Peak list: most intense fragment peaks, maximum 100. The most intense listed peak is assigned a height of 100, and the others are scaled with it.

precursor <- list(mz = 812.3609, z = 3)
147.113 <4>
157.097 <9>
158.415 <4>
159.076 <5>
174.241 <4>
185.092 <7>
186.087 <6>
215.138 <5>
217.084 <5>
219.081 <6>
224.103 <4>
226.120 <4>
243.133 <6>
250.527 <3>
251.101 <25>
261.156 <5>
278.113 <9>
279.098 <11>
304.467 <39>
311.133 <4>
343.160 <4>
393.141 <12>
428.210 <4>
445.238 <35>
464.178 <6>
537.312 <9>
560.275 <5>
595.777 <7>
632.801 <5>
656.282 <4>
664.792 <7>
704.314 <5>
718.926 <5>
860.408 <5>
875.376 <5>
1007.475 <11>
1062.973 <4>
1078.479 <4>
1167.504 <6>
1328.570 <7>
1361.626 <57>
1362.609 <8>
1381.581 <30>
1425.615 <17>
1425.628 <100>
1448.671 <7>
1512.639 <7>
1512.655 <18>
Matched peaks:
  537.312 y4
  1328.570 y11
  664.792 y11^2
  1425.628 y12
  1512.655 y13
  279.098 b2
  393.141 b3
  464.178 b4
  656.282 y11-NH3^2
  1361.626 y12-CH4SO
  704.314 y12-H2O^2
  1448.671 y13-CH4SO
  251.101 a2
Possible identities:
* DYNASASTISPPSSM[Oxidation]EEDKFSR | high
Modifications: oxidation on M15
Monoisotopic mass: 2434.0594 Da
Precursor mass error: +0.6 ppm
Matched intensity: 48%
Backbone bonds with an ion: 7 of 21
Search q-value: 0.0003
Species: Homo sapiens
Measured neutral mass: 2434.061 Da
Stretches of unproven order: D1-Y2, S5-I9, P12-D18, K19-R22

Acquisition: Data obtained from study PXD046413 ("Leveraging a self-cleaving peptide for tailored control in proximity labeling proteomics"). Derived from Homo sapiens. Conditions of this sample: material: cells; extract: streptavidin pull-down of biotinylated proteins. The peptides come from proteins digested with trypsin. Analysis was carried out on Q Exactive HF. Fragment peaks have been charge-reduced to 1+ wherever their charge could be determined.